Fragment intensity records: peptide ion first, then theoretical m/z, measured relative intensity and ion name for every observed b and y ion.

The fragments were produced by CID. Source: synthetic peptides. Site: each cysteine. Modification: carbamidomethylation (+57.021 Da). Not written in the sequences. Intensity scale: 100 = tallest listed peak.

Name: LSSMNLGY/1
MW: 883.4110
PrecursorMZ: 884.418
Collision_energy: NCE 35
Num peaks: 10
288.155 2 b3
352.187 3 y3
419.196 2 b4
466.230 19 y4
533.239 33 b5
597.270 8 y5
646.323 100 b6
684.302 17 y6
703.344 37 b7
771.334 4 y7

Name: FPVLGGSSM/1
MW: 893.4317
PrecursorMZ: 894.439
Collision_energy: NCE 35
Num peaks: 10
344.197 17 b3
438.165 7 y5
457.281 48 b4
514.302 30 b5
551.249 100 y6
571.324 38 b6
650.318 13 y7
658.356 42 b7
745.388 36 b8
747.371 31 y8

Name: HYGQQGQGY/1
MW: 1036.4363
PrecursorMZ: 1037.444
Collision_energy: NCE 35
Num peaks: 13
301.130 7 b2
358.151 2 b3
367.161 3 y3
424.183 3 y4
486.210 24 b4
552.241 21 y5
614.268 40 b5
671.290 32 b6
680.300 13 y6
737.321 44 y7
799.348 100 b7
856.370 56 b8
900.385 52 y8

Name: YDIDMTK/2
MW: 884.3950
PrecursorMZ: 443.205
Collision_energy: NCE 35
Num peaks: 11
147.113 2 y1
248.160 3 y2
279.098 46 b2
379.201 7 y3
392.182 5 b3
494.228 25 y4
507.209 4 b4
607.312 100 y5
638.249 2 b5
722.339 26 y6
739.297 2 b6

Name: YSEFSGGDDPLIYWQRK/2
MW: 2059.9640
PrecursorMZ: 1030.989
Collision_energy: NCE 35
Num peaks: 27
380.145 1 b3
431.272 2 y3
527.214 2 b4
552.322 2 y8++
609.835 1 y9++
614.246 2 b5
617.352 11 y4
724.370 2 y12++
767.886 4 y13++
780.415 37 y5
841.420 9 y14++
843.316 6 b8
893.499 8 y6
905.942 5 y15++
949.458 3 y16++
957.936 2 b16++
958.342 30 b9
1006.583 2 y7
1103.636 100 y8
1168.479 3 b11
1218.663 17 y9
1281.563 7 b12
1333.690 2 y10
1390.711 4 y11
1444.627 2 b13
1447.733 6 y12
1534.765 5 y13

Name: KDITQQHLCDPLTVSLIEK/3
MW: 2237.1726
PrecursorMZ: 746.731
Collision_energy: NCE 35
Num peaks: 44
244.129 2 b2
276.155 4 y2
357.213 4 b3
357.693 1 b6++
389.239 5 y3
395.239 1 y7++
426.222 10 b7++
458.261 3 b4
482.764 12 b8++
500.308 12 y9++
502.324 3 y4
557.821 1 y10++
562.779 14 b9++
586.320 2 b5
589.356 9 y5
620.293 100 b10++
637.837 2 y11++
668.819 2 b11++
688.424 10 y6
694.379 5 y12++
714.378 8 b6
725.361 16 b12++
762.908 4 y13++
775.885 4 b13++
789.472 19 y7
825.419 5 b14++
826.937 3 y14++
851.437 19 b7
868.935 5 b15++
890.967 3 y15++
902.556 6 y8
925.477 10 b16++
941.491 17 y16++
964.521 4 b8
982.019 7 b17++
998.033 11 y17++
999.608 74 y9
1046.541 10 b18++
1055.546 66 y18++
1114.635 17 y10
1124.552 1 b9
1239.579 7 b10
1274.666 14 y11
1387.750 3 y12

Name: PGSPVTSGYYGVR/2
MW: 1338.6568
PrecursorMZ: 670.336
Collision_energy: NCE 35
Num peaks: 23
242.114 15 b3
274.187 2 y2
331.209 8 y3
339.166 3 b4
438.235 12 b5
494.272 15 y4
539.282 8 b6
549.783 44 y10++
593.299 23 y11++
621.809 2 y12++
626.314 10 b7
657.336 12 y5
714.357 33 y6
801.389 44 y7
846.399 7 b9
902.437 100 y8
1001.505 12 y9
1009.463 4 b10
1066.484 1 b11
1098.558 66 y10
1165.552 5 b12
1185.590 9 y11
1242.611 8 y12

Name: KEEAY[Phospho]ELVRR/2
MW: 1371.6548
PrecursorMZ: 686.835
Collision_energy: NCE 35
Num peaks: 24
258.145 10 b2
331.220 13 y2
351.131 6 b5++
387.187 8 b3
415.652 4 b6++
430.288 14 y3
458.225 10 b4
472.194 25 b7++
493.745 9 y7++
521.728 5 b8++
543.373 19 y4
558.266 30 y8++
599.779 13 b9++
622.787 100 y9++
672.415 17 y5
701.254 6 b5
830.297 13 b6
915.445 22 y6
943.381 12 b7
986.482 28 y7
1042.449 16 b8
1115.525 20 y8
1198.550 46 b9
1244.567 10 y9

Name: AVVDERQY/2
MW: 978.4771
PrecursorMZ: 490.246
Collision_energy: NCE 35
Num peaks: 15
171.113 26 b2
182.081 11 y1
270.181 15 b3
310.140 3 y2
385.208 8 b4
399.709 9 b7++
405.193 77 y6++
454.727 4 y7++
466.241 9 y3
514.251 4 b5
595.283 16 y4
670.352 8 b6
710.310 61 y5
798.410 24 b7
809.379 100 y6

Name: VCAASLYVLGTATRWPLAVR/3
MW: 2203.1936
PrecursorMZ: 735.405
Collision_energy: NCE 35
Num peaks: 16
260.106 5 b2
331.143 3 b3
402.181 2 b4
555.361 2 y5
585.841 3 y10++
602.297 1 b6
614.352 7 y11++
670.893 4 y12++
720.428 6 y13++
801.959 18 y14++
858.501 9 y15++
873.953 2 b16++
902.017 24 y16++
937.536 30 y17++
973.055 100 y18++
1053.070 7 y19++